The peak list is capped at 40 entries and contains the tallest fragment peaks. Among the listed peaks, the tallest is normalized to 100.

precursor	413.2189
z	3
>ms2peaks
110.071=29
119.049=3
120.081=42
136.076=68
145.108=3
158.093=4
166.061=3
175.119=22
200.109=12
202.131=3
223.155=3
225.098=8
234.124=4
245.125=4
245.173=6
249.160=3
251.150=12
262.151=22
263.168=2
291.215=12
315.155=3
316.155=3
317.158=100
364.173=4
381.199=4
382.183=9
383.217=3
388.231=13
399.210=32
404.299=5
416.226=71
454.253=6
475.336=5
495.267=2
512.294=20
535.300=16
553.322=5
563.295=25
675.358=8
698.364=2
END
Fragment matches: 175.119: y1 +R, 262.151: y2 +S, 399.210: y3 +H, 200.109: y3(2+), 512.294: y4 +L, 675.358: y5 +Y, 202.131: b1 +[iTRAQ4plex]-G, 317.158: b2 +D, 416.226: b3 +V, 563.295: b4 +F, 158.093: y1-17, 245.125: y2-17, 381.199: y3-18, 382.183: y3-17, 495.267: y4-17, 388.231: a3, 535.300: a4, 223.155: internal LH-28, 225.098: internal HS, 251.150: internal LH, 110.071: imm. H, 120.081: imm. F, 136.076: imm. Y, 145.108: cleaved tag
Best candidate: [iTRAQ4plex]-GDVFYLHSR
Est. probability: 0.99
Calculated mass: 1236.6373 Da
Backbone bonds with an ion: 8 of 8
Cleavage: one end was not made by the enzyme

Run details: Organism of origin: Mus musculus. Sample details: material: sperm; itraq mix: Cmtm4 knockout and wild type. Digestion of the proteins employed trypsin. Measurements were performed with Q Exactive as the instrument.